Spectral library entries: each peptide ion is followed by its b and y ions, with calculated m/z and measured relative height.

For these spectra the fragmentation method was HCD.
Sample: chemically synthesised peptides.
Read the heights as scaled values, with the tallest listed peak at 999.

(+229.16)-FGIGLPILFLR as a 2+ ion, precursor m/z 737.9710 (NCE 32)
175.119: 869 y1
288.203: 60 y2
377.239: 450 b1
434.260: 310 b2
435.271: 90 y3
464.803: 60 y8++
547.344: 410 b3
548.355: 120 y4
604.366: 300 b4
661.440: 20 y5
717.450: 999 b5
758.492: 470 y6
814.502: 30 b6
871.576: 100 y7
927.586: 470 b7
928.598: 769 y8
1040.671: 390 b8
1041.682: 310 y9
1098.703: 669 y10
1187.739: 230 b9
1300.823: 220 b10

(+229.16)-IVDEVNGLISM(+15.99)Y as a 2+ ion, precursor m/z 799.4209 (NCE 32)
182.081: 50 y1
329.117: 190 y2
343.254: 70 b1
416.149: 220 y3
442.323: 70 b2
529.233: 30 y4
557.350: 160 b3
686.392: 300 b4
785.461: 340 b5
899.504: 220 b6
956.525: 919 b7
1069.609: 999 b8
1182.693: 450 b9
1269.725: 90 b10

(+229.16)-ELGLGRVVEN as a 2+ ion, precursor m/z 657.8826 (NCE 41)
133.061: 169 y1
262.103: 68 y2
359.213: 999 b1
361.172: 34 y3
428.266: 898 b6++
472.297: 440 b2
477.800: 152 b7++
527.335: 237 b8++
529.318: 965 b3
591.856: 559 b9++
616.341: 34 y5
642.402: 999 b4
673.363: 102 y6
699.424: 423 b5
786.447: 51 y7
843.468: 254 y8
855.525: 34 b6
954.593: 17 b7
956.552: 440 y9

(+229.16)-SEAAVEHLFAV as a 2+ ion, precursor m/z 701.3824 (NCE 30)
189.123: 10 y2
446.245: 10 b2
477.248: 999 b7++
517.282: 10 b3
533.790: 480 b8++
586.335: 20 y5
588.319: 50 b4
607.324: 230 b9++
642.843: 140 b10++
816.430: 240 b6
953.489: 30 b7

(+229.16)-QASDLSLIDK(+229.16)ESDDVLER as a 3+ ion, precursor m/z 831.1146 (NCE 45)
175.119: 989 y1
304.162: 90 y2
358.229: 579 b1
417.246: 80 y3
429.266: 190 b2
516.314: 669 y4
631.325: 999 b4
660.354: 40 y9++
744.409: 170 b5
831.441: 250 b6
833.400: 120 y7
944.525: 50 b7
962.443: 20 y8
988.515: 20 b14++
1057.609: 20 b8
1172.636: 50 b9
1319.700: 20 y9

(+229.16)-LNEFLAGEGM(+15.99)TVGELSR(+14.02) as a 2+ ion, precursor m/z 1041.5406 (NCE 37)
189.135: 559 y1
276.167: 90 y2
343.254: 739 b1
389.251: 340 y3
457.297: 460 b2
518.293: 50 y4
575.315: 190 y5
586.340: 999 b3
674.383: 440 y6
733.408: 909 b4
775.431: 150 y7
846.492: 769 b5
917.529: 579 b6
974.551: 290 b7
979.488: 60 y9
1103.593: 340 b8
1160.615: 160 b9
1165.552: 50 y11
1236.589: 60 y12
1307.650: 20 b10
1349.673: 20 y13
1408.698: 20 b11
1496.741: 20 y14
1739.827: 20 y16

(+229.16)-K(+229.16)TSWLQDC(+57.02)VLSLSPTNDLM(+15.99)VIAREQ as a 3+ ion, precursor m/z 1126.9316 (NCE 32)
147.076: 20 y1
388.258: 20 b3++
432.220: 90 y3
481.297: 70 b4++
503.257: 220 y4
537.839: 90 b5++
587.428: 40 b1
601.869: 170 b6++
616.341: 140 y5
659.382: 589 b7++
688.476: 10 b2
701.853: 160 y12++
715.410: 110 y6
739.397: 869 b8++
745.369: 80 y13++
788.932: 999 b9++
845.474: 869 b10++
862.445: 70 y7
888.990: 569 b11++
945.532: 100 b12++
961.587: 50 b4
975.529: 100 y8
989.048: 290 b13++
1074.671: 60 b5
1088.098: 10 b15++
1090.556: 40 y9
1202.730: 50 b6
1204.599: 40 y10
1259.175: 20 b18++
1305.647: 20 y11
1317.757: 60 b7
1332.693: 10 b19++
1402.699: 260 y12
1477.787: 20 b8
1489.732: 140 y13
1576.856: 30 b9
1602.816: 30 y14
1802.932: 10 y16

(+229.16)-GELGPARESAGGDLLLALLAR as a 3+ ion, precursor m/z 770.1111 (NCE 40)
175.119: 451 y1
246.156: 64 y2
287.192: 48 b1
359.240: 64 y3
416.234: 210 b2
455.769: 97 b7++
472.324: 64 y4
520.290: 32 b8++
529.318: 145 b3
543.361: 161 y5
563.806: 32 b9++
586.340: 354 b4
599.325: 32 b10++
627.836: 16 b11++
656.445: 177 y6
683.393: 32 b5
713.860: 999 b13++
754.430: 129 b6
769.529: 113 y7
826.944: 660 b15++
861.997: 32 y17++
882.614: 338 y8
883.486: 274 b16++
890.507: 81 y18++
919.004: 306 b17++
947.049: 145 y19++
975.547: 48 b18++
997.640: 32 y9
1054.662: 64 y10
1067.607: 97 b20++
1111.683: 193 y11
1182.720: 113 y12
1398.795: 97 y14
1426.712: 32 b13

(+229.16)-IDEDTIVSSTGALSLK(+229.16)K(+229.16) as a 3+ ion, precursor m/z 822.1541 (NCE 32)
376.276: 999 y1
458.281: 500 b2
467.328: 500 y4++
702.351: 999 b4
725.456: 500 y10++
733.534: 500 y2
774.990: 500 y11++
803.398: 500 b5
882.056: 999 y13++
916.482: 999 b6
933.650: 999 y4
1004.091: 500 y15++
1015.551: 500 b7
1061.604: 500 y16++

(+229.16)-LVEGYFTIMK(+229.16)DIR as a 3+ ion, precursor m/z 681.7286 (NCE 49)
175.119: 470 y1
288.203: 999 y2
343.254: 340 b1
403.230: 20 y3
442.323: 150 b2
571.365: 130 b3
628.387: 190 b4
791.450: 100 b5
891.528: 10 y5
938.518: 30 b6
1004.612: 10 y6
1039.566: 20 b7
1105.660: 10 y7

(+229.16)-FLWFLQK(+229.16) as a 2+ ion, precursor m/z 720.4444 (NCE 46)
376.276: 300 y1
377.239: 999 b1
490.323: 719 b2
504.334: 230 y2
617.418: 180 y3
676.402: 330 b3
764.487: 130 y4
823.470: 150 b4
936.555: 30 b5
950.566: 40 y5
1063.650: 10 y6
1064.613: 10 b6

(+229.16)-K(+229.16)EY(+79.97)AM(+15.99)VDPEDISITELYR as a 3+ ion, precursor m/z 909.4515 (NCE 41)
175.119: 569 y1
294.218: 110 b1++
338.182: 160 y2
358.739: 380 b2++
451.266: 350 y3
480.254: 330 b3++
515.772: 639 b4++
580.309: 230 y4
587.428: 150 b1
589.290: 140 b5++
681.357: 220 y5
696.338: 270 b7++
716.471: 130 b2
794.441: 150 y6
881.473: 500 y7
994.557: 579 y8
1030.537: 110 b4
1109.584: 240 y9
1238.626: 110 y10
1335.679: 999 y11
1450.706: 60 y12

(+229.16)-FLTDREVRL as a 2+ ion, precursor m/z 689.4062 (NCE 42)
132.102: 25 y1
288.203: 101 y2
336.711: 89 y5++
377.239: 847 b1
387.271: 847 y3
431.753: 152 b5++
490.323: 468 b2
496.274: 101 b6++
516.314: 114 y4
545.808: 190 b7++
591.370: 240 b3
623.859: 885 b8++
672.415: 493 y5
706.397: 999 b4
862.498: 139 b5
991.541: 152 b6

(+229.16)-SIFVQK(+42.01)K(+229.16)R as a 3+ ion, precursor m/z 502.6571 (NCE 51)
175.119: 569 y1
266.692: 10 y2++
317.202: 999 b1
351.745: 10 y3++
430.286: 949 b2
465.308: 10 y5++
532.377: 10 y2
538.843: 30 y6++
577.355: 500 b3
676.423: 120 b4
702.482: 10 y3
804.482: 50 b5
830.541: 20 y4
929.609: 20 y5
1076.678: 20 y6